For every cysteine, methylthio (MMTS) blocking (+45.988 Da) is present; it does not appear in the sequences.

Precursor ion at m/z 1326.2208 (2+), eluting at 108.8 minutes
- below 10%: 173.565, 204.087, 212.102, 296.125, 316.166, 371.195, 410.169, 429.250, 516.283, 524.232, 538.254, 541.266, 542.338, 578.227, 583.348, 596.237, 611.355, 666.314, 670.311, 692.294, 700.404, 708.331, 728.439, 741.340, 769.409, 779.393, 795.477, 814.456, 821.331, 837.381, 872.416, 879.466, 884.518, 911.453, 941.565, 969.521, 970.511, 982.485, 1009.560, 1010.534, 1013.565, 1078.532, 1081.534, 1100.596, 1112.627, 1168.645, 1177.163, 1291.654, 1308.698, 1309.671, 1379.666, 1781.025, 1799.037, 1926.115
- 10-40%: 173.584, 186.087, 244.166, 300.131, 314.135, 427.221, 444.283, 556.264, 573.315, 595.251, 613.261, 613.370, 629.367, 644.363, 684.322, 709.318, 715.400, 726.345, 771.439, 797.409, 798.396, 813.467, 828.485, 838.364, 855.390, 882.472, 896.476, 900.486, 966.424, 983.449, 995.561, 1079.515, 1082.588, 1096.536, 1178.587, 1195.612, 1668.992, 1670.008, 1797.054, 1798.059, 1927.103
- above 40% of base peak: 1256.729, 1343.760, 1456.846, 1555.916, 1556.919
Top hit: NANPSELEQIVLSPAFILAAESLPK, probability 99%
Mods: none
Elemental formula: C120H195N29O38
Theoretical neutral mass: 2650.4218 Da
Share of listed intensity explained: 68%
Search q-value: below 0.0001
Protein: Collagen alpha-3(VI) chain (Col6a3, E9PWQ3)
Protein's organism: Mus musculus
Precursor neutral mass: 2650.427 Da
Residues whose order the peaks leave open: N1-A2, P4-E6, P14-F16, A20-E21, S22-L23, P24-K25
Explained peaks: 244.166 is y2, 444.283 is y4, 644.363 is y6, 715.400 is y7, 828.485 is y8, 941.565 is y9, 1256.729 is y12, 1343.760 is y13, 1456.846 is y14, 1555.916 is y15, 1668.992 is y16, 1797.054 is y17, 1926.115 is y18, 186.087 is b2, 300.131 is b3, 613.261 is b6, 726.345 is b7, 855.390 is b8, 983.449 is b9, 1096.536 is b10, 1195.612 is b11, 1308.698 is b12, 595.251 is b6-H2O, 596.237 is b6-NH3, 708.331 is b7-H2O, 709.318 is b7-NH3, 837.381 is b8-H2O, 838.364 is b8-NH3, 966.424 is b9-NH3, 1078.532 is b10-H2O, 1079.515 is b10-NH3, 1178.587 is b11-NH3, 1291.654 is b12-NH3, 212.102 is int. NP, 296.125 is int. PSE-H2O, 314.135 is int. PSE, 316.166 is int. PAF, 371.195 is int. LEQ, 427.221 is int. PSEL, 429.250 is int. PAFI, 542.338 is int. PAFIL, 556.264 is int. PSELE, 613.370 is int. PAFILA, 684.322 is int. PSELEQ, 1556.919 is y15 13C, 1670.008 is y16 13C, 1798.059 is y17 13C, 1927.103 is y18 13C

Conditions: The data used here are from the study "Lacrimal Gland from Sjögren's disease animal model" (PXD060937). In terms of species, the sample is from Mus musculus. The sample: material: lacrimal gland; strain: NOR/LtJ (NOD-derived); health: Sjögren's disease model (dry eye); time: 38 weeks of age; extract: urea lysate, S-Trap tryptic digest. Digest: trypsin. For these measurements the instrument was Orbitrap Fusion ETD and fragmentation was done by HCD.